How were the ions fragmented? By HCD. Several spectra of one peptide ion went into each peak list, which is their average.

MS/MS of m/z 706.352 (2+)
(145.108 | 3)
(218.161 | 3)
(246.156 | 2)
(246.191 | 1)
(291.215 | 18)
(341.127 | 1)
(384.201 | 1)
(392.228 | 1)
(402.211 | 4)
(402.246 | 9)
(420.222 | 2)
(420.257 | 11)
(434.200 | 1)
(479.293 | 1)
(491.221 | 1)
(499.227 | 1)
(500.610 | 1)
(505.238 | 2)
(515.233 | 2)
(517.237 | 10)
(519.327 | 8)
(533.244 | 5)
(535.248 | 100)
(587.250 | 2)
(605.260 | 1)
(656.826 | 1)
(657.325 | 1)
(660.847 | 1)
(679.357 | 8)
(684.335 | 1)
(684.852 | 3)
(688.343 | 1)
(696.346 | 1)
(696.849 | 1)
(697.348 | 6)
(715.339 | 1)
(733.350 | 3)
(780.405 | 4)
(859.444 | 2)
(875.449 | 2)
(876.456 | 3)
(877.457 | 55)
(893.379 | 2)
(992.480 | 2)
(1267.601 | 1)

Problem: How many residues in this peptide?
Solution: 10 residues long.

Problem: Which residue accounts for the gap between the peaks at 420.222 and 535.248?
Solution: Subtraction gives 115.026, which matches the residue mass of aspartate (D) (115.027).

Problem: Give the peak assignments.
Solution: 291.215 y1 +K[iTRAQ4plex], 420.257 y2 +E, 519.327 y3 +V, 679.357 y4 +C[Carbamidomethyl], 780.405 y5 +T, 877.457 y6 +P, 246.156 b1 +[iTRAQ4plex]-T, 420.222 b3 +SS, 535.248 b4 +D, 733.350 b6 +PT, 893.379 b7 +C[Carbamidomethyl], 402.246 y2-H2O, 859.444 y6-H2O, 402.211 b3-H2O, 517.237 b4-H2O, 715.339 b6-H2O, 218.161 a1, 392.228 a3, 697.348 p-H2O²⁺, 587.250 int PTC[Carbamidomethyl]VE, 145.108 tag ion

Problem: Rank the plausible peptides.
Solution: [iTRAQ4plex]-TSSDPTC[Carbamidomethyl]VEK[iTRAQ4plex]
Estimated confidence: confident

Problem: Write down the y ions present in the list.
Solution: y1, y2, y3, y4, y5 and y6.

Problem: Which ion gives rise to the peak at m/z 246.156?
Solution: m/z 246.156 = b1; the first residue (T), charge 1+.

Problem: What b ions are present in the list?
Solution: b1, b3, b4, b6 and b7.